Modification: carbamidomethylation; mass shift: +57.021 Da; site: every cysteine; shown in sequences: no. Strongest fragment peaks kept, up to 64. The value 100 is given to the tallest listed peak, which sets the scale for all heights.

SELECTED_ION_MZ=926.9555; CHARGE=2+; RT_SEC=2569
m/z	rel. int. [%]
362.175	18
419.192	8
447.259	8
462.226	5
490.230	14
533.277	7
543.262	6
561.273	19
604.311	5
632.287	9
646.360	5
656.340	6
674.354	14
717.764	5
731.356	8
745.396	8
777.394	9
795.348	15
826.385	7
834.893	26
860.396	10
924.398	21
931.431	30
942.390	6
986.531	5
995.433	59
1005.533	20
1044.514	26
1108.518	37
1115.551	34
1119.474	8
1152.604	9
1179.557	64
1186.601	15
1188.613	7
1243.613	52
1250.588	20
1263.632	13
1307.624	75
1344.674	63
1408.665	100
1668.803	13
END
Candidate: LAPYTGAALAEYFM(+15.99)YR
Chance of being right: 99%
Formula: C87H125N19O24S; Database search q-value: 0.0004; Protein match: ATP synthase subunit alpha, chloroplastic (atpA, P56757); Protein positions: 238-253; Neutral mass: 1851.896 Da; Peptide ends: one end was not made by the enzyme
Ion assignments: 362.175 internal PYT; 419.192 internal PYTG; 490.230 internal PYTGA; 561.273 internal PYTGAA; 632.287 y4; 646.360 a7; 656.340 b7-18; 674.354 b7; 731.356 y5-64; 745.396 b8; 795.348 y5; 826.385 y14-17^2+; 834.893 y14^2+; 860.396 y6-64; 924.398 y6; 931.431 y7-64; 995.433 y7; 1044.514 y8-64; 1108.518 y8; 1115.551 y9-64; 1179.557 y9; 1186.601 y10-64; 1243.613 y11-64; 1250.588 y10; 1307.624 y11; 1408.665 y12

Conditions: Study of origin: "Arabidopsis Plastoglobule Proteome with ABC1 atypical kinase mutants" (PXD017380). The sample was obtained from Arabidopsis thaliana. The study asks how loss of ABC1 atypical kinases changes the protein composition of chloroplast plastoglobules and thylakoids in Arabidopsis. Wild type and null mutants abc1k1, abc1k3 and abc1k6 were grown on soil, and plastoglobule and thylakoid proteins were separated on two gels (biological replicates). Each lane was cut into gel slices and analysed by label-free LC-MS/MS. Recorded for this sample: strain: Col-0; time: 2.5 weeks growth; medium: soil, 16 hour photoperiod. Protease used: trypsin. These spectra were measured on Q Exactive.